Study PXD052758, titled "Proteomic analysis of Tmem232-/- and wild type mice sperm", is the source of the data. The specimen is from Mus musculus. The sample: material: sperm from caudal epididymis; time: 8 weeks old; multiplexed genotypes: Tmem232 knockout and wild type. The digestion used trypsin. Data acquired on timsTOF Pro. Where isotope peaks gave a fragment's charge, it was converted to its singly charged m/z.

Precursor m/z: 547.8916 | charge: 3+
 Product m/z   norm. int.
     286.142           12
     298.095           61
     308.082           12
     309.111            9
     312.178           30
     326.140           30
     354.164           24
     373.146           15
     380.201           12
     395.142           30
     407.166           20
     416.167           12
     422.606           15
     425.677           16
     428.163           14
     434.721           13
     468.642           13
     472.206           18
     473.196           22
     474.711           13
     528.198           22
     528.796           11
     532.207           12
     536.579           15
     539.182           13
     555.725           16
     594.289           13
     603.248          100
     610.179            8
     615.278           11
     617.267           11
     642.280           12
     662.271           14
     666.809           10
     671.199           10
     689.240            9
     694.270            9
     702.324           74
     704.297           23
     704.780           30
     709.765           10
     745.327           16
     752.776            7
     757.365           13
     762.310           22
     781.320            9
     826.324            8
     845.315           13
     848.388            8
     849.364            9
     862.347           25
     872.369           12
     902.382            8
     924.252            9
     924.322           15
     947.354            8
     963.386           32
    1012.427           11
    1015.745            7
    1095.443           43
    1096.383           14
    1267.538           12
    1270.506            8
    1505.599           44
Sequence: HPHC(+57.02)FTC(+57.02)VMC(+57.02)HR
Confidence: 99%
Mods: carbamidomethylation on C4, carbamidomethylation on C7 and carbamidomethylation on C10
Calculated monoisotopic mass: 1640.6581 Da
Precursor error: -3.1 ppm
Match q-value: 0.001
From protein: Lipoma-preferred partner homolog (Lpp, Q8BFW7)
Species: Mus musculus
Cleavage: one end was not made by the enzyme
Peak annotations:
y2	312.178
y3	472.206
y4	603.248
y5	702.324
y6	862.347
y7	963.386
y8²⁺	555.725
y9	1270.506
b4	532.207
y6-NH3	845.315
y7-H2O²⁺	473.196
b3-H2O	354.164
b6-H2O	762.310